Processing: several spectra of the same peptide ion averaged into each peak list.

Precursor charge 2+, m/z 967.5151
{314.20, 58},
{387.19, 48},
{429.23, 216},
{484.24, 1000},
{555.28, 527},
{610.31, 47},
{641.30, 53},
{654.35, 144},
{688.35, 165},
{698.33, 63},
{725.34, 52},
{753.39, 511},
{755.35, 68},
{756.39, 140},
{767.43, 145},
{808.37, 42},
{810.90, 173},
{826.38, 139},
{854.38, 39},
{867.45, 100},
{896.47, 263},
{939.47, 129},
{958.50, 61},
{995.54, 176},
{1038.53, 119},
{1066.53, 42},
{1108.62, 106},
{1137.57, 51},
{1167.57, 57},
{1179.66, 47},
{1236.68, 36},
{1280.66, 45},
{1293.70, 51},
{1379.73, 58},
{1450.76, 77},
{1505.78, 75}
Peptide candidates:
  SLIDPDGGALVELVAPPDR | 99%
Elemental formula: C85H140N22O29; Monoisotopic mass: 1933.0157 Da; Matched intensity: 90%; Cleavages seen: 14 of 18
Annotated peaks: 314.20 = b3, 387.19 = y3, 429.23 = b4, 484.24 = y4, 555.28 = y5, 641.30 = b6, 654.35 = y6, 698.33 = b7, 753.39 = y15 2+, 755.35 = b8, 767.43 = y7, 808.37 = b9-H2O, 810.90 = y16 2+, 826.38 = b9, 867.45 = y17 2+, 896.47 = y8, 939.47 = b10, 958.50 = prec-H2O 2+, 995.54 = y9, 1038.53 = b11, 1108.62 = y10, 1167.57 = b12, 1179.66 = y11, 1236.68 = y12, 1280.66 = b13, 1293.70 = y13, 1379.73 = b14, 1450.76 = b15, 1505.78 = y15

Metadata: Sample organism: Zea mays. Tandem mass spectra were obtained by CID.